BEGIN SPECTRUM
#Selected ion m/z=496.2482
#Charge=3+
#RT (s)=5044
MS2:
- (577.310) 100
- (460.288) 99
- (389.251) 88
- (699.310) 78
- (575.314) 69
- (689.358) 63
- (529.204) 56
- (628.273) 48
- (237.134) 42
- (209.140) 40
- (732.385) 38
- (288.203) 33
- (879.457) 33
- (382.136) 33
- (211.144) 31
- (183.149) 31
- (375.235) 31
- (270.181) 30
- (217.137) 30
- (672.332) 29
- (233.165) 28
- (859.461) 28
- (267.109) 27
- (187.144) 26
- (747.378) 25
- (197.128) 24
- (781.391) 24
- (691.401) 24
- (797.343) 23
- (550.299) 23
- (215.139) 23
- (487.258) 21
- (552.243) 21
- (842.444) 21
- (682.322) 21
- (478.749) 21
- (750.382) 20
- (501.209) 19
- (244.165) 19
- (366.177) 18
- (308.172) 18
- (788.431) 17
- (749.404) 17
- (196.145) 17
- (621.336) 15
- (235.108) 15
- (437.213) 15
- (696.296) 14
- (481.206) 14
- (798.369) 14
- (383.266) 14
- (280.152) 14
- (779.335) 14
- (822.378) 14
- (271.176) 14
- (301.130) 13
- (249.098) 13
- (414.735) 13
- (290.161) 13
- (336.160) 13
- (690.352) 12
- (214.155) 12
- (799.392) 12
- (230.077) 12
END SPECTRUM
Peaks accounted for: y2 +LR (288.203), y3 +T (389.251), y4 +A (460.288), y5 +D (575.314), y6 +N (689.358), y7 +V (788.431), y8 +A (859.461), b4 (529.204), b5 +V (628.273), b6 +A (699.310), y2-NH3 (271.176), y6-NH3 (672.332), y8-NH3 (842.444), a2 (235.108), a4 (501.209), int(VAV) (270.181), int(HVA) (308.172), int(EHV) (366.177), int(DEH) (382.136), int(EHVA) (437.213), int(DEHV) (481.206)
Candidates, best first: {"FDEHVAVNDATLR": "secure"}
Modifications: none | Chemical formula: C64H99N19O22 | Theoretical neutral mass: 1485.7212 Da | Share of listed intensity explained: 45% | Bond coverage: 8 of 12 | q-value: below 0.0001 | Source protein: Nitroreductase family protein (CT0345, Q8KFI1) | Position in protein: 27-39 | Taxon: Chlorobaculum tepidum | Order not fixed by the main ion series: F1-H4, L12-R13

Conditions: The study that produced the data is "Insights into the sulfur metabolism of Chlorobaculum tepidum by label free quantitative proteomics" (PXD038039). The sample is from Chlorobaculum tepidum TLS. The sample: material: whole cell lysate; time: 40 hours post incubation. Protease used: trypsin. Frag. method: HCD.